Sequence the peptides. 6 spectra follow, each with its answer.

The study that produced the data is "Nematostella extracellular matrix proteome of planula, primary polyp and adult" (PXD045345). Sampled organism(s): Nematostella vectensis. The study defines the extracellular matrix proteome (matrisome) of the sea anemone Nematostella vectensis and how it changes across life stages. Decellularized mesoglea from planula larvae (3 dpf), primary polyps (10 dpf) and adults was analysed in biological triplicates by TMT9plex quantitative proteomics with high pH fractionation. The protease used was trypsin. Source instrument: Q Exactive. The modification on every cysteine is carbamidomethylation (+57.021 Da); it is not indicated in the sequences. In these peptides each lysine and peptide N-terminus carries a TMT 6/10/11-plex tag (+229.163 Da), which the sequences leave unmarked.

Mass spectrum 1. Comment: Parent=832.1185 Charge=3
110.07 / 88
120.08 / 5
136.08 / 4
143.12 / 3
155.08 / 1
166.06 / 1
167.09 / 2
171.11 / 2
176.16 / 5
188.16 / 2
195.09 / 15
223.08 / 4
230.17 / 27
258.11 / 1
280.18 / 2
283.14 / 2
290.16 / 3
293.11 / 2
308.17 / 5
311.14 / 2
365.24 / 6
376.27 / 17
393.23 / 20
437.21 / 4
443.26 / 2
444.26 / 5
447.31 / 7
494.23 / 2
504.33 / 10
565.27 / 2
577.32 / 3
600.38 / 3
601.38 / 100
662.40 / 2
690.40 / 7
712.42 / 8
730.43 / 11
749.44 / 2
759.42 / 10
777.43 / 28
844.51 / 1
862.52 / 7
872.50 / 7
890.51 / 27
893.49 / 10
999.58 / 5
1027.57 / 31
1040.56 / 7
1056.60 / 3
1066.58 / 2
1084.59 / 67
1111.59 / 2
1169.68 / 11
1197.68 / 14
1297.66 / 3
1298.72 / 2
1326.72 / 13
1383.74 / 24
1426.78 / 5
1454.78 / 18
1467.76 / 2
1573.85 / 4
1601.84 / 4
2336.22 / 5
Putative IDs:
1. YPSLSIHGIEGAFYEPGAK | 0.99
Intensity explained: 95%
Explained peaks:
601.38 y4
110.07 immonium H
1084.59 b8
1027.57 b7
777.43 b5
230.17 intact tag
890.51 b6
1383.74 b11
393.23 b1
1454.78 b12
376.27 y1
195.09 internal-HG
1197.68 b9
1326.72 b10
730.43 y5
1169.68 a9
504.33 y3
759.42 b5-H2O
893.49 y6
712.42 y5-H2O
447.31 y2
862.52 a6
1040.56 y7
690.40 b4
872.50 b6-H2O
365.24 a1
308.17 internal-IHG
1426.78 a12
999.58 a7
120.08 immonium F
1601.84 b13
136.08 immonium Y
437.21 internal-HGIE
1573.85 a13
1297.66 y10
143.12 internal-GI-CO
1056.60 a8
577.32 b3
171.11 internal-GI
283.14 internal-FY-CO
167.09 internal-HG-CO
1467.76 y12
1066.58 b8-H2O
749.44 a5
1111.59 y8
662.40 a4
311.14 internal-FY
293.11 internal-YE
1298.72 a10
258.11 internal-EGA
155.08 internal-PG

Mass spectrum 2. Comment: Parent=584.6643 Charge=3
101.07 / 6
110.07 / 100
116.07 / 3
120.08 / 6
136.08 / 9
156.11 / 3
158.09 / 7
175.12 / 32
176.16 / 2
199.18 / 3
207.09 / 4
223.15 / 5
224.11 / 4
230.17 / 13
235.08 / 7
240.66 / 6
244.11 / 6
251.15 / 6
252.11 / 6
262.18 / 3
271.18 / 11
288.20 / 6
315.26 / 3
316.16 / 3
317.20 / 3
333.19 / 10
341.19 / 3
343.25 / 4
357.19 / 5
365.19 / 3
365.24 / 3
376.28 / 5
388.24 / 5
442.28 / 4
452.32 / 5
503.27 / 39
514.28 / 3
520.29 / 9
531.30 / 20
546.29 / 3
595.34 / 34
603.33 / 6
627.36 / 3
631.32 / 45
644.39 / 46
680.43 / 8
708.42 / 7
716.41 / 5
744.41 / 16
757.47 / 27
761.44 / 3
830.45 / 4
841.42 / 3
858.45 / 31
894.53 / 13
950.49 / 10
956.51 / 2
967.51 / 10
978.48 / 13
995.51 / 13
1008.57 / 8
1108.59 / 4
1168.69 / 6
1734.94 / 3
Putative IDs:
1. SADQINHLIGWIR | 0.99
Intensity explained: 76%
Explained peaks:
110.07 immonium H
644.39 y5
631.32 b4
503.27 b3
175.12 y1
858.45 b6
757.47 y6
531.30 y4
744.41 b5
230.17 intact tag
995.51 b7
894.53 y7
978.48 b7-NH3
271.18 y2-NH3
967.51 a7
1008.57 y8
158.09 y1-NH3
252.11 internal-NH
251.15 internal-HL
244.11 internal-GW
101.07 immonium Q
603.33 a4
288.20 y2
223.15 internal-HL-CO
388.24 b2
357.19 internal-IGW
716.41 a5
224.11 internal-NH-CO
830.45 a6
1108.59 b8
365.19 internal-INH
841.42 b6-NH3
514.28 y4-NH3
627.36 y5-NH3
317.20 b1
546.29 b8-NH3^2

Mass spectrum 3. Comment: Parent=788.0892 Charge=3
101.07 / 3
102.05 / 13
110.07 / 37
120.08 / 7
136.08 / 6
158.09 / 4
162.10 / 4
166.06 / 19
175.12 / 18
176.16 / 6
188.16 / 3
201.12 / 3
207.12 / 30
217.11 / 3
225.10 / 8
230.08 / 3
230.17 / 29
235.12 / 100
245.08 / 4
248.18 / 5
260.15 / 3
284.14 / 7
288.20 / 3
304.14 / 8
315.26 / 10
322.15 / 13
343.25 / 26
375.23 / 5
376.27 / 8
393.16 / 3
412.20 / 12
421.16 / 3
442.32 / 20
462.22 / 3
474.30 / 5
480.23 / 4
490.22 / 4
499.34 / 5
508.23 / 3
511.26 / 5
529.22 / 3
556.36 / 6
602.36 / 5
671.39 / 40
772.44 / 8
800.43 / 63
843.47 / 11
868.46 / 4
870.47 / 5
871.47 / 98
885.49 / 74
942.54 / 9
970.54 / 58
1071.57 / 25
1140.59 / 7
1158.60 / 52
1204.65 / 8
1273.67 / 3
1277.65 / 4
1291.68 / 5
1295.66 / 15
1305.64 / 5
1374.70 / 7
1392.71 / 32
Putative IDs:
1. IVGGDEAVPHSWPWQVSIR | 0.99
Intensity explained: 91%
Source protein: Peptidase S1 domain-containing protein (NEMVEDRAFT_v1g229839, A7SBN0)
Explained peaks:
235.12 internal-PH
871.47 b7
885.49 y7
800.43 b6
970.54 b8
1158.60 y9
671.39 b5
110.07 immonium H
1392.71 y11
207.12 internal-PH-CO
230.17 intact tag
343.25 b1
1071.57 y8
442.32 b2
175.12 y1
1295.66 y10
322.15 internal-PHS
102.05 immonium E
412.20 internal-PWQ
843.47 a7
315.26 a1
942.54 a8
304.14 internal-PHS-H2O
225.10 internal-HS
1204.65 b10
772.44 a6
1374.70 y11-H2O
284.14 internal-WP
1140.59 y9-H2O
556.36 b4
474.30 y4
499.34 b3
375.23 y3
1291.68 b11
602.36 y5
511.26 internal-PWQV
245.08 internal-DE
868.46 y7-NH3
1277.65 y10-H2O
158.09 y1-NH3
1273.67 b11-H2O
508.23 internal-PHSW
101.07 immonium Q
201.12 internal-SI
230.08 internal-GGD
288.20 y2

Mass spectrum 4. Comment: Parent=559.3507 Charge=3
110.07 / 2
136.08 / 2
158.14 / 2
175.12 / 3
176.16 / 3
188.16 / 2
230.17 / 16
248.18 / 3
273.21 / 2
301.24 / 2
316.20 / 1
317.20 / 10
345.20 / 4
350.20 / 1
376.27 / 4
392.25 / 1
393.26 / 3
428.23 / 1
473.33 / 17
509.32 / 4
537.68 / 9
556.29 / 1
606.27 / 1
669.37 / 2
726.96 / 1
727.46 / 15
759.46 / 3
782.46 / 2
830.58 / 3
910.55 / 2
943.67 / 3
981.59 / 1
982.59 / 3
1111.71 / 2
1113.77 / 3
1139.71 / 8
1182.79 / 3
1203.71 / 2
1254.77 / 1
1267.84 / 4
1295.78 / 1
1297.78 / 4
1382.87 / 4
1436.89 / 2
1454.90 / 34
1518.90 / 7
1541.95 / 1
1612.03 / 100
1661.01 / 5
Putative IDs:
1. DM[Oxidation]AGLLKPK | 0.90
Intensity explained: 26%
Explained peaks:
473.33 y2
230.17 intact tag
317.20 a1
1139.71 b7-CH4SO
376.27 y1
345.20 b1
1267.84 y8-CH4SO
830.58 y3
1113.77 y6
943.67 y4
669.37 b5-CH4SO
782.46 b6-CH4SO
1203.71 b7
556.29 b4-CH4SO
428.23 b2-CH4SO

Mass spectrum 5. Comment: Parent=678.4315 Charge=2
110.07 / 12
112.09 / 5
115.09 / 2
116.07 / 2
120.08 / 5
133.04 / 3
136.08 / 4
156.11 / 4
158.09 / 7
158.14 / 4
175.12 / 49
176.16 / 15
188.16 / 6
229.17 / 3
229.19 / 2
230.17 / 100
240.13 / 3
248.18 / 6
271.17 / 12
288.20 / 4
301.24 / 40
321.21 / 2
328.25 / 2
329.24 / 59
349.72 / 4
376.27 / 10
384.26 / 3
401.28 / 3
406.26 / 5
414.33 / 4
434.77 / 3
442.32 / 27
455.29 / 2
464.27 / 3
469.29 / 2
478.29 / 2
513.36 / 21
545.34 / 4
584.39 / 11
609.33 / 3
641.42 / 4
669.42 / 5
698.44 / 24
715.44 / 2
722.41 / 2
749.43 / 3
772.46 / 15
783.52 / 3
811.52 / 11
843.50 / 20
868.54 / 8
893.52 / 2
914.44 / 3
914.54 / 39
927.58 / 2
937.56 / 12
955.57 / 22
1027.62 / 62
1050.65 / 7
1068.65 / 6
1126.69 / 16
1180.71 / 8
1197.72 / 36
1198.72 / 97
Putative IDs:
1. VLAAGGLGSIIR | 0.99
Intensity explained: 68%
Source protein: Actin-related protein 2/3 complex subunit 5 (NEMVEDRAFT_v1g182709, A7RWB9)
Explained peaks:
230.17 intact tag
1027.62 y11
329.24 b1
175.12 y1
301.24 a1
914.54 y10
442.32 b2
698.44 b6
955.57 b9
513.36 b3
843.50 y9
772.46 y8
271.17 y2-NH3
937.56 b9-H2O
584.39 b4
811.52 b7
868.54 b8
158.09 y1-NH3
1050.65 b10-H2O
1068.65 b10
669.42 prec-H2O^2
112.09 immonium R-NH3
641.42 b5
288.20 y2
414.33 a2
545.34 y5
783.52 a7
384.26 y3-NH3
401.28 y3
715.44 y7
927.58 a9

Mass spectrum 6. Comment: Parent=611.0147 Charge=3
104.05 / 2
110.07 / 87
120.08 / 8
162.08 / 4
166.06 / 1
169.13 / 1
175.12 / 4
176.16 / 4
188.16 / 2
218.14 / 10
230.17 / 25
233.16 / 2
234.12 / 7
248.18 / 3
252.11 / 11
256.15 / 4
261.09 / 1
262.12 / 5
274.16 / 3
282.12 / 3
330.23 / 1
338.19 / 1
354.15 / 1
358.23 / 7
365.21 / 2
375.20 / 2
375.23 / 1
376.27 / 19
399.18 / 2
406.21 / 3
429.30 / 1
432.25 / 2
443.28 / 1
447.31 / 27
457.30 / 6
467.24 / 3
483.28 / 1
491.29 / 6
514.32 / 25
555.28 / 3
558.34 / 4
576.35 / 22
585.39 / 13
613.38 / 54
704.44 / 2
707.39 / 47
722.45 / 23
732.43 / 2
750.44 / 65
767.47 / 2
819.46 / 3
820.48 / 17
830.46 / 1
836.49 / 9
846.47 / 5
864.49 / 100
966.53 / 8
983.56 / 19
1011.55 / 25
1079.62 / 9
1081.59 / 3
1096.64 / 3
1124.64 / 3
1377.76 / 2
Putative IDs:
1. QVGVHNFIMEAK | 0.99
Intensity explained: 88%
Source protein: Dystroglycan 1 (NEMVEDRAFT_v1g244701, A7SEJ5)
Explained peaks:
864.49 b6
110.07 immonium H
750.44 b5
613.38 b4
707.39 y4
447.31 y2
230.17 intact tag
1011.55 b7
514.32 b3
722.45 a5
576.35 y3
376.27 y1
983.56 a7
820.48 y5
585.39 a4
252.11 internal-HN
836.49 a6
120.08 immonium F
234.12 internal-NF-CO
358.23 b1
457.30 b2
846.47 b6-H2O
262.12 internal-NF
558.34 y3-H2O
1096.64 a8
1124.64 b8
1081.59 y7
104.05 immonium M
375.20 internal-NFI
732.43 b5-H2O
399.18 internal-HNF
330.23 a1
261.09 internal-ME
429.30 a2